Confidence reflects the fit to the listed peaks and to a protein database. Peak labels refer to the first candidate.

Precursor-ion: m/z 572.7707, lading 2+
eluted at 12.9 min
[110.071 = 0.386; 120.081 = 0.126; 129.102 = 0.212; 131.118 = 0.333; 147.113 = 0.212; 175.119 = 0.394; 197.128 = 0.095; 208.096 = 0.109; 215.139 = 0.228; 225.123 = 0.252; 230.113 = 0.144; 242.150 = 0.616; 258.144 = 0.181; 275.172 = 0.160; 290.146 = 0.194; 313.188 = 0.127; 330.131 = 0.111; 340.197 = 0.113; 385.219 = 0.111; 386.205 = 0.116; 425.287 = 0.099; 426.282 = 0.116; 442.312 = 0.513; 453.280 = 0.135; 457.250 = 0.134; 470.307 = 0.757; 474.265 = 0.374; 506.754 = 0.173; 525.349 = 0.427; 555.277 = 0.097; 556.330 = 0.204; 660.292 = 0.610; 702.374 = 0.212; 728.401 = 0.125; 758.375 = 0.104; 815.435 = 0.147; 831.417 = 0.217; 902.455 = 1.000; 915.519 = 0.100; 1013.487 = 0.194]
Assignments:
175.12 y1
290.15 y2
660.29 y6
110.07 imm(H)
120.08 imm(F)
Sequence: VTFHPTGDDR
Conf.: 0.90
PTMs: none
Calculated monoisotopic mass: 1143.5309 Da
Organism: Bos taurus
Precursor neutral mass: 1143.527 Da

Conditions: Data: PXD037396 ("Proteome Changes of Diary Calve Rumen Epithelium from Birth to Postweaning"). Species of origin: Bos taurus. Recorded for this sample: strain: Holstein; material: rumen epithelium. Cleavage enzyme: trypsin. Measured on Q Exactive HF (HCD).